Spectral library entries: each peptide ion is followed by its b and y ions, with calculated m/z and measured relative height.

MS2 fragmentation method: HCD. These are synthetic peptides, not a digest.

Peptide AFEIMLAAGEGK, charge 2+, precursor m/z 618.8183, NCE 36
147.113 (7) y1
204.134 (40) y2
219.113 (100) b2
333.177 (12) y3
348.155 (61) b3
390.198 (63) y4
461.235 (73) y5
461.239 (73) b4
532.273 (76) y6
592.280 (1) b5
645.357 (53) y7
776.397 (67) y8
776.401 (67) b7
889.481 (33) y9
1018.524 (19) y10

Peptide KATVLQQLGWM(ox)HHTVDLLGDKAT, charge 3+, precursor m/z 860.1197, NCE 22
120.066 (9) y1
200.139 (16) b2
301.187 (15) b3
319.198 (30) y3
400.255 (28) b4
491.246 (30) y5
513.340 (19) b5
585.312 (21) y11++
604.330 (16) y6
636.842 (9) b11++
653.841 (14) y12++
705.372 (21) b12++
717.414 (40) y7
769.457 (10) b7
773.901 (37) b13++
824.425 (25) b14++
832.441 (29) y8
873.959 (30) b15++
882.541 (15) b8
905.451 (26) y16++
931.473 (100) b16++
969.481 (14) y17++
988.015 (31) b17++
1032.557 (24) y10
1033.510 (38) y18++
1044.557 (67) b18++
1073.067 (23) b19++
1090.052 (36) y19++
1130.581 (87) b20++
1139.586 (29) y20++
1190.110 (35) y21++
1194.628 (16) b21++
1225.628 (22) y22++

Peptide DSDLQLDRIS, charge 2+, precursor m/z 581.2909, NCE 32
106.050 (4) y1
203.066 (18) b2
219.134 (6) y2
318.093 (88) b3
366.206 (2) y6++
375.235 (24) y3
422.748 (2) y7++
431.177 (15) b4
472.228 (3) b8++
490.262 (46) y4
528.770 (1) b9++
559.236 (5) b5
603.346 (100) y5
672.320 (2) b6
731.405 (94) y6
844.489 (25) y7
943.448 (15) b8
959.516 (18) y8
1046.548 (1) y9
1056.532 (4) b9

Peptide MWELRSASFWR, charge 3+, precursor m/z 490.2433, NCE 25
175.119 (1) y1
254.637 (1) y3++
298.153 (1) y4++
318.127 (7) b2
358.681 (1) b5++
361.198 (1) y2
402.197 (1) b6++
437.716 (1) b7++
447.170 (1) b3
455.238 (2) y7++
481.232 (1) b8++
508.267 (1) y3
511.780 (15) y8++
560.254 (1) b4
576.301 (81) y9++
595.299 (3) y4
666.336 (1) y5
669.341 (100) y10++
716.355 (1) b5
753.368 (1) y6
803.387 (1) b6
874.424 (1) b7
961.456 (1) b8
1108.524 (1) b9

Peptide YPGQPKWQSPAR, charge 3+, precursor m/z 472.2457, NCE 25
172.108 (2) y3++
175.119 (2) y1
215.624 (1) y4++
246.156 (1) y2
261.123 (11) b2
279.653 (1) y5++
318.145 (2) b3
336.179 (1) b6++
343.209 (7) y3
372.693 (4) y6++
429.219 (2) b7++
430.241 (16) y4
436.741 (3) y7++
446.203 (9) b4
485.267 (73) y8++
493.248 (1) b8++
536.764 (1) b9++
543.256 (1) b5
549.296 (4) y9++
558.299 (10) y5
577.807 (76) y10++
620.809 (1) b11++
626.333 (100) y11++
671.351 (2) b6
744.379 (9) y6
857.430 (1) b7
872.474 (1) y7
969.526 (8) y8

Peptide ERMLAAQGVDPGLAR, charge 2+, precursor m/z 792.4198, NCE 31
175.119 (5) y1
286.151 (1) b2
513.314 (100) y5
672.350 (1) b6
727.898 (5) y14++
784.431 (2) y8
956.498 (2) b9
983.527 (3) y10
1071.525 (69) b10
1298.688 (2) y13

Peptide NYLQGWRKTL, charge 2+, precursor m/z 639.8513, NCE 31
233.150 (5) y2
278.114 (55) b2
361.245 (3) y3
391.198 (36) b3
444.756 (7) y7++
501.298 (29) y8++
517.346 (8) y4
574.304 (13) b9++
582.830 (16) y9++
703.425 (12) y5
760.446 (70) y6
888.505 (100) y7
918.458 (4) b7
1001.589 (75) y8
1046.553 (5) b8

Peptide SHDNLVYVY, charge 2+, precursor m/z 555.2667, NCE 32
182.081 (58) y1
225.098 (9) b2
281.150 (29) y2
284.130 (1) b5++
333.664 (4) b6++
340.125 (6) b3
415.196 (1) b7++
444.213 (1) y3
454.168 (20) b4
567.252 (70) b5
666.321 (100) b6
829.384 (55) b7
928.452 (7) b8

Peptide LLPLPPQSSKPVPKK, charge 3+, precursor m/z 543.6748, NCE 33
147.113 (3) y1
227.175 (5) b2
275.208 (1) y2
284.694 (1) y5++
324.228 (1) b3
372.261 (6) y3
435.774 (1) y8++
471.329 (1) y4
499.803 (1) y9++
548.330 (9) y10++
568.382 (2) y5
596.856 (100) y11++
629.382 (1) b12++
653.398 (3) y12++
696.477 (1) y6
701.924 (5) y13++
783.509 (1) y7
870.541 (1) y8
998.599 (1) y9
1095.652 (3) y10
1192.705 (2) y11

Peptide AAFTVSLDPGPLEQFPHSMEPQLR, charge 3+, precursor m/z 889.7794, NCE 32
143.081 (4) b2
175.119 (11) y1
288.203 (2) y2
290.150 (10) b3
391.198 (14) b4
499.248 (4) y8++
513.314 (25) y4
547.774 (2) y9++
621.308 (2) y10++
642.357 (7) y5
749.859 (3) y12++
773.397 (6) y6
805.409 (3) b8
854.927 (22) y14++
860.429 (12) y7
883.438 (13) y15++
931.965 (100) y16++
989.478 (10) y17++
997.488 (6) y8
1089.536 (8) y19++
1094.541 (59) y9
1139.070 (2) y20++
1241.609 (17) y10
1369.668 (12) y11
1498.711 (6) y12

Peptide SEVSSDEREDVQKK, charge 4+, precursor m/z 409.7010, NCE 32
147.113 (26) y1
217.082 (67) b2
251.671 (7) y4++
275.208 (24) y2
309.184 (1) y5++
316.150 (3) b3
344.521 (8) y8+++
382.863 (1) y9+++
403.182 (1) b4
403.266 (7) y3
411.874 (2) y10+++
440.885 (3) y11+++
445.696 (2) b8++
451.756 (7) y7++
502.335 (14) y4
516.278 (50) y8++
573.791 (27) y9++
617.307 (50) y10++
660.823 (100) y11++
710.357 (1) y12++
734.284 (1) b7
746.404 (2) y6
890.385 (1) b8
902.505 (1) y7
1019.428 (2) b9

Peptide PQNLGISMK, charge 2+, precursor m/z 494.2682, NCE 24
147.113 (42) y1
226.119 (63) b2
278.153 (14) y2
340.162 (15) b3
365.185 (20) y3
453.246 (12) b4
535.291 (32) y5
623.351 (6) b6
648.375 (18) y6
762.418 (100) y7
841.424 (6) b8
890.476 (40) y8

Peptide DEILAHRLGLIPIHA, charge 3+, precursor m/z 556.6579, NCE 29
219.129 (1) y4++
227.114 (42) y2
245.077 (77) b2
275.671 (1) y5++
340.198 (1) y3
358.161 (36) b3
418.225 (6) b7++
437.251 (27) y4
471.245 (8) b4
474.767 (3) b8++
495.316 (10) y9++
503.277 (7) b9++
542.282 (3) b5
550.335 (4) y5
559.819 (11) b10++
563.846 (36) y10++
599.364 (85) y11++
616.362 (28) b11++
655.906 (100) y12++
664.888 (16) b12++
679.341 (2) b6
712.448 (39) y13++
720.440 (3) y7
721.430 (41) b13++
833.524 (1) y8
989.625 (1) y9
1118.632 (1) b10
1231.716 (1) b11

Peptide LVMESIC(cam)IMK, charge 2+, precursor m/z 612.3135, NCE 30
147.113 (5) y1
213.160 (46) b2
278.153 (5) y2
344.200 (3) b3
391.237 (5) y3
473.243 (1) b4
506.237 (7) y8++
551.268 (13) y4
560.275 (1) b5
664.352 (7) y5
751.384 (36) y6
880.427 (36) y7
1011.467 (100) y8
1110.536 (8) y9